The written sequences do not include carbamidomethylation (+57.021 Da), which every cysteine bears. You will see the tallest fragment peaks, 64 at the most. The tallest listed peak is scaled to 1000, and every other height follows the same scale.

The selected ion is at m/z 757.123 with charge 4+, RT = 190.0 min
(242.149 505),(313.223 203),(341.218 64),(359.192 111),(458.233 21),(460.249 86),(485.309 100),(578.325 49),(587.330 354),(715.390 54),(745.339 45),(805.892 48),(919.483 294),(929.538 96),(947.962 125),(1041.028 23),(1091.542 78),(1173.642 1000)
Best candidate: SASGDIDVVTSVGNLAYFEQQQSAAKPDK (confidence 0.60) or something else (confidence 0.40)
Fragment matches: 947.962 [y17++] | 359.192 [y3] | 1091.542 [y20++] | 805.892 [y14++] | 745.339 [b8] | 1041.028 [y19++]

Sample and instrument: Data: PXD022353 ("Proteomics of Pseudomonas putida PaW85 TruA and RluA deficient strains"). Organism: Pseudomonas putida KT2440. Recorded for this sample: strain: PaW85 (KT2440 isogenic); material: whole cells; genotype: rluA deletion; medium: M9 glucose + casamino acids; time: mid-log phase. Cleavage enzyme: trypsin. The measurements were made on LTQ Orbitrap XL.